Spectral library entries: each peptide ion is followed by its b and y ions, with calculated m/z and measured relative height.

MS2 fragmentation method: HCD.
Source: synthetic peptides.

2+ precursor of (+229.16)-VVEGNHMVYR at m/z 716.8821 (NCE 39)
[175.12,42] (y1)
[329.24,55] (b1)
[338.18,10] (y2)
[353.18,1] (y5^2)
[428.31,17] (b2)
[433.24,100] (b6^2)
[437.25,9] (y3)
[438.71,1] (y7^2)
[498.76,27] (b7^2)
[548.29,14] (b8^2)
[552.77,1] (y9^2)
[557.35,15] (b3)
[568.29,9] (y4)
[614.37,8] (b4)
[629.83,3] (b9^2)
[705.35,9] (y5)
[728.41,67] (b5)
[819.39,4] (y6)
[865.47,21] (b6)
[876.41,31] (y7)
[996.51,9] (b7)
[1005.46,17] (y8)
[1095.58,4] (b8)
[1104.53,36] (y9)

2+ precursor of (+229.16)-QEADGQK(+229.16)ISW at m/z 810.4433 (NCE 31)
[358.23,29] (b1)
[487.27,29] (b2)
[558.31,13] (b3)
[608.34,77] (b7^2)
[664.88,76] (b8^2)
[673.34,100] (b4)
[708.40,65] (b9^2)
[730.36,6] (b5)
[762.47,17] (y4)
[858.42,20] (b6)
[890.53,3] (y5)
[947.55,96] (y6)
[1062.58,18] (y7)
[1133.62,28] (y8)
[1262.66,30] (y9)

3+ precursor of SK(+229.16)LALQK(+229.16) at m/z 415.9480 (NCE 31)
[223.15,1] (b2^2)
[252.67,6] (y2^2)
[279.69,4] (b3^2)
[309.21,5] (y3^2)
[315.21,4] (b4^2)
[371.75,1] (b5^2)
[376.28,70] (y1)
[445.30,97] (b2)
[504.33,100] (y2)
[558.38,85] (b3)
[617.42,62] (y3)
[629.42,57] (b4)
[688.46,12] (y4)
[742.50,6] (b5)

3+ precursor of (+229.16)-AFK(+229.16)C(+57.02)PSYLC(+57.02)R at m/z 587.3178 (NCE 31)
[175.12,71] (y1)
[301.21,22] (b1)
[335.15,6] (y2)
[398.19,3] (y6^2)
[403.27,27] (b3^2)
[448.28,7] (b2)
[483.29,58] (b4^2)
[575.33,45] (b6^2)
[611.30,6] (y4)
[656.86,100] (b7^2)
[698.33,6] (y5)
[713.40,74] (b8^2)
[730.37,46] (y9^2)
[793.42,46] (b9^2)
[795.38,44] (y6)
[955.41,14] (y7)

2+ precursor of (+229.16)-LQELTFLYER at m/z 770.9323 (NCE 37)
[175.12,100] (y1)
[304.16,10] (y2)
[343.25,54] (b1)
[467.22,11] (y3)
[471.31,32] (b2)
[580.31,10] (y4)
[600.36,52] (b3)
[713.44,34] (b4)
[727.38,12] (y5)
[814.49,56] (b5)
[828.43,17] (y6)
[941.51,29] (y7)
[961.56,49] (b6)
[1070.55,20] (y8)
[1074.64,35] (b7)
[1198.61,43] (y9)
[1237.70,8] (b8)
[1366.75,17] (b9)

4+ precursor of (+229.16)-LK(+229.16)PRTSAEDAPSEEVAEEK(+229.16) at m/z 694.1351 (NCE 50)
[343.25,6] (b1)
[350.76,4] (b2^2)
[376.28,35] (y1)
[447.95,2] (b8^3)
[477.34,3] (b4^2)
[486.29,30] (b9^3)
[505.32,26] (y2)
[509.97,4] (b10^3)
[606.90,2] (b7^2)
[634.36,18] (y3)
[671.42,12] (b8^2)
[700.51,7] (b2)
[705.40,23] (y4)
[728.93,100] (b9^2)
[764.45,13] (b10^2)
[804.47,3] (y5)
[812.97,3] (b11^2)
[856.49,3] (b12^2)
[921.01,2] (b13^2)
[1341.83,1] (b8)
[1456.85,6] (b9)

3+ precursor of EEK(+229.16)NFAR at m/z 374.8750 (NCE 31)
[175.12,100] (y1)
[197.12,5] (y3^2)
[246.16,96] (y2)
[259.09,5] (b2)
[365.70,3] (b4^2)
[393.22,63] (y3)
[432.77,81] (y5^2)
[497.29,21] (y6^2)
[507.27,48] (y4)
[616.35,4] (b3)
[730.39,3] (b4)

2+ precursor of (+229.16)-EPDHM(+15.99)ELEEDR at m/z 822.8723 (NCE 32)
[175.12,50] (y1)
[290.15,27] (y2)
[359.21,100] (b1)
[419.19,15] (y3)
[537.73,4] (y8^2)
[571.29,92] (b3)
[643.77,15] (y10^2)
[661.32,15] (y5)
[708.35,8] (b4)
[735.82,4] (b10^2)
[984.43,4] (b6)
[1074.45,35] (y8)
[1226.56,4] (b8)
[1286.53,35] (y10)
[1355.60,8] (b9)
[1470.63,12] (b10)

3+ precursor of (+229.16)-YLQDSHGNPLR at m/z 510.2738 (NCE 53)
[175.12,64] (y1)
[193.13,1] (y3^2)
[288.20,5] (y2)
[347.19,2] (y6^2)
[385.26,21] (y3)
[393.23,100] (b1)
[448.22,2] (y8^2)
[499.30,5] (y4)
[506.32,33] (b2)
[556.32,29] (y5)
[634.38,10] (b3)
[693.38,3] (y6)
[749.40,21] (b4)
[780.41,2] (y7)
[836.44,4] (b5)

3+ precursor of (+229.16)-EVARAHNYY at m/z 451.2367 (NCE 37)
[182.08,18] (y1)
[343.21,24] (b4^2)
[345.14,5] (y2)
[359.21,12] (b1)
[378.73,12] (b5^2)
[447.26,100] (b6^2)
[458.28,7] (b2)
[504.28,58] (b7^2)
[529.32,7] (b3)
[585.81,2] (b8^2)
[685.42,2] (b4)
[756.46,6] (b5)